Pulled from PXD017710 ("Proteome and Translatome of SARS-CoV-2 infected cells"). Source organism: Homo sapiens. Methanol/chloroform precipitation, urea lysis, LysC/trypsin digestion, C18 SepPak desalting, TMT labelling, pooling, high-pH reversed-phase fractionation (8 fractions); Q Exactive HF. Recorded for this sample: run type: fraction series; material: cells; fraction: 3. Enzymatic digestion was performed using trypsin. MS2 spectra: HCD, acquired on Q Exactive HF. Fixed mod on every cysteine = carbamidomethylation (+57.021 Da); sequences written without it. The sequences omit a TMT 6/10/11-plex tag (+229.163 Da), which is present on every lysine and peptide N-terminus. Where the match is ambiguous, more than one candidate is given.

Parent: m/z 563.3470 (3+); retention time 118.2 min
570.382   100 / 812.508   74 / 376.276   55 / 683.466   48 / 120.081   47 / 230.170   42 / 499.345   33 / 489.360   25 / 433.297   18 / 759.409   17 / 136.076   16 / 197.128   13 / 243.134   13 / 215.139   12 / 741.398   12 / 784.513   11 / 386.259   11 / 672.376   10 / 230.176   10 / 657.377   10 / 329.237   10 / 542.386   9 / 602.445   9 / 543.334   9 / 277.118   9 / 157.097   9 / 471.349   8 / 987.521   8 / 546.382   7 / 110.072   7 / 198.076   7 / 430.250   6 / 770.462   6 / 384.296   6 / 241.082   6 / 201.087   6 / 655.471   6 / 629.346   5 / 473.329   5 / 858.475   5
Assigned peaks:
ion	m/z
y1	376.276
intact tag	230.170
y2	489.360
b5	759.409
b5-H2O	741.398
b4	672.376
y3	602.445
b3	543.334
y2-H2O	471.349
b7	987.521
b2	430.250
b6	858.475
Proposed sequence: EALESVEVLIK (very high)
PTMs: only the fixed ones; Formula: C71[13C]8H136N14[15N]2O23; Monoisotopic mass: 1687.0173 Da; Matched intensity: 29%; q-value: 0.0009; Species: Homo sapiens; Stretches of unproven order: E1-A2